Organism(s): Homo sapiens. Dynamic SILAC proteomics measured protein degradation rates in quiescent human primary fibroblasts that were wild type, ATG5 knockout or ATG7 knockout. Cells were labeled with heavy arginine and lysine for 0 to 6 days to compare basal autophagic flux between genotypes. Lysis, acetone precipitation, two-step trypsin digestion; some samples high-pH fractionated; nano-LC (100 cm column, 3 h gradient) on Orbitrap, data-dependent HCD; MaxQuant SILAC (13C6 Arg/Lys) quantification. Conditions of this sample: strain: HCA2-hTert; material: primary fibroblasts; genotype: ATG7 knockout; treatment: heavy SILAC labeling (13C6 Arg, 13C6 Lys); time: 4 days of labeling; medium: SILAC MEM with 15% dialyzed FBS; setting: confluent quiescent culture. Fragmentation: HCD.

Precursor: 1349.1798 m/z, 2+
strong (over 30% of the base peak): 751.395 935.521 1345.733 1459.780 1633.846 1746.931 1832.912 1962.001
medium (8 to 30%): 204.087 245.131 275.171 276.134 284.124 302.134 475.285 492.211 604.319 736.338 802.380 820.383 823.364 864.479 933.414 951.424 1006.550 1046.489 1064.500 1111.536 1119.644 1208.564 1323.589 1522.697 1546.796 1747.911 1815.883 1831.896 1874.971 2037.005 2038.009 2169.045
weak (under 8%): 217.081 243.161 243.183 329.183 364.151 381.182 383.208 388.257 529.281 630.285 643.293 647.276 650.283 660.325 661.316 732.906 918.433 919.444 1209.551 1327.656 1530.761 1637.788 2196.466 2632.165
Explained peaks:
ion	m/z
internal-SE	217.081
b2	245.131
y2	275.171
internal-FQ	276.134
internal-SQI	329.183
internal-SEF	364.151
y3	388.257
y4	475.285
internal-SEFQ	492.211
y5	604.319
b6	736.338
y6	751.395
b7	823.364
y7	864.479
b8-H2O	933.414
y8	935.521
b8	951.424
y9	1006.550
b9-H2O	1046.489
b9	1064.500
y10	1119.644
y12	1345.733
y13	1459.780
y14	1546.796
y15	1633.846
y16	1746.931
b17-H2O	1815.883
y17	1874.971
y18	1962.001
First choice: LMSEFQSQISSNPELAAIFESIQK (confidence 99%)
Mods: none; Chemical formula: C119H189N29O40S; Calculated monoisotopic mass: 2696.3367 Da; Share of listed intensity explained: 63%; Bonds covered: 17 of 23; Protein match: Cullin-associated NEDD8-dissociated protein 1 (CAND1, Q86VP6); Protein positions: 1194-1217; Observed mass: 2696.345 Da